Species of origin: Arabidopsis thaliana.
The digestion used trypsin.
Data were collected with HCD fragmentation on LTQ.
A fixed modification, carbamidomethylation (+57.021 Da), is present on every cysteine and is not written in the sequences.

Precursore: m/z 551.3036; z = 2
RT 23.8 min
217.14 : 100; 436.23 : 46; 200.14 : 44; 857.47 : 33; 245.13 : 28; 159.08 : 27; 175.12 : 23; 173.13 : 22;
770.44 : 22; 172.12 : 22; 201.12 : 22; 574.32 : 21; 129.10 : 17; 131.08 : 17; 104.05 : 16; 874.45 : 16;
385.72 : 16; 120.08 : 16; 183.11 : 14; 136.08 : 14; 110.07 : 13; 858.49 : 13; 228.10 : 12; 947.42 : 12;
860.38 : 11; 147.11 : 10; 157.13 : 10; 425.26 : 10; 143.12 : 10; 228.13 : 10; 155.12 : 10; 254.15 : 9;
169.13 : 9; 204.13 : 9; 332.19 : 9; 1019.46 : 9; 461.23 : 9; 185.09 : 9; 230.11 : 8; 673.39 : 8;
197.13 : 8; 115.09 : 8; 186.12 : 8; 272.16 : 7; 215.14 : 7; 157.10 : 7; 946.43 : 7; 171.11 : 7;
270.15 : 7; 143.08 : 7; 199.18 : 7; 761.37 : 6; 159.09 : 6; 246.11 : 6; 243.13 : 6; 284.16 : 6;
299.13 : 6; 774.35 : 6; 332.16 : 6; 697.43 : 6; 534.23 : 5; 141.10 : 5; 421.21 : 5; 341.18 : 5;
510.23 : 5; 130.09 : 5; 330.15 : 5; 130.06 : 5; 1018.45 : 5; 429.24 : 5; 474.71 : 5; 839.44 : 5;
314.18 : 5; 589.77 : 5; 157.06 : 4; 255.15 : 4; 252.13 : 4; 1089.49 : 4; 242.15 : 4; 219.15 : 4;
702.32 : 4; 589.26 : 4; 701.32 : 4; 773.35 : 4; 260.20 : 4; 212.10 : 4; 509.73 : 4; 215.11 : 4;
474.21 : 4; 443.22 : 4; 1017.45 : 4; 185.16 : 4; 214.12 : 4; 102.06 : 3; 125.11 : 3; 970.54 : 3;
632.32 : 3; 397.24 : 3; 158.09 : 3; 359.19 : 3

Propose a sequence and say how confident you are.
MISPVLEQGK - 99%

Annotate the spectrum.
{"102.06": "E immonium", "104.05": "M immonium", "129.10": "y1-H2O", "130.09": "y1-NH3", "147.11": "y1", "186.12": "y2-H2O", "204.13": "y2", "217.14": "a2", "245.13": "b2", "284.16": "int. SPV", "314.18": "y3-H2O", "332.16": "b3", "332.19": "y3", "385.72": "y7++", "397.24": "int. ISPV", "429.24": "y8++", "443.22": "y4-H2O", "461.23": "y4", "574.32": "y5", "673.39": "y6", "770.44": "y7", "857.47": "y8", "970.54": "y9"}

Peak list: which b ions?
b2 and b3.